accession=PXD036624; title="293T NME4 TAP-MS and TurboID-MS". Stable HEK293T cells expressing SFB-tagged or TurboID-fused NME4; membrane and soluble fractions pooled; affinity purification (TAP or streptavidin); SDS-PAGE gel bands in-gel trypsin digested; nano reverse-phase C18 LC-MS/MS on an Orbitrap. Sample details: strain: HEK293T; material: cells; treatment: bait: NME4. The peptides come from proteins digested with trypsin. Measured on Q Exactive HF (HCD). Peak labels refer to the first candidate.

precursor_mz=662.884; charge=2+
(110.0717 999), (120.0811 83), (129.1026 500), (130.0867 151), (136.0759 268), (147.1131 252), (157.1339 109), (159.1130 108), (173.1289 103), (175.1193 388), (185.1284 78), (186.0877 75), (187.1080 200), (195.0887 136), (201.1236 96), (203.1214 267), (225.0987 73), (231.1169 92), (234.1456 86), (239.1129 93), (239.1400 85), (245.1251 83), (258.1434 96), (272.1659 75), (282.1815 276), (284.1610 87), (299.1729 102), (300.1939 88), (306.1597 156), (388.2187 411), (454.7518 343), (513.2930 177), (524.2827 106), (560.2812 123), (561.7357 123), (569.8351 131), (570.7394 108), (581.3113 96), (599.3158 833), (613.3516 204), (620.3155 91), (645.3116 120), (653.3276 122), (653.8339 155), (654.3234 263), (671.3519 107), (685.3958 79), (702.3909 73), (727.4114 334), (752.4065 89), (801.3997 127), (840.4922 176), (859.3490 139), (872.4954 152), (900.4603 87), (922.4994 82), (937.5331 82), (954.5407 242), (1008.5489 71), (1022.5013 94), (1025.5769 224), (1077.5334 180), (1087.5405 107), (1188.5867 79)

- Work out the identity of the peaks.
  599.3158 = y6, 129.1026 = y1-18, 388.2187 = y4, 727.4114 = y7, 282.1815 = b3-18, 147.1131 = y1, 954.5407 = y9, 1025.5769 = y10, 613.3516 = y12^2, 187.1080 = b2, 513.2930 = y10^2, 840.4922 = y8, 130.0867 = y1-17, 569.8351 = y11^2, 159.1130 = a2, 299.1729 = LAN internal, 581.3113 = y6-18, 300.1939 = b3, 234.1456 = y2, 1008.5489 = y10-17

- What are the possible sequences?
  VSLANLKPNPGSK [99%]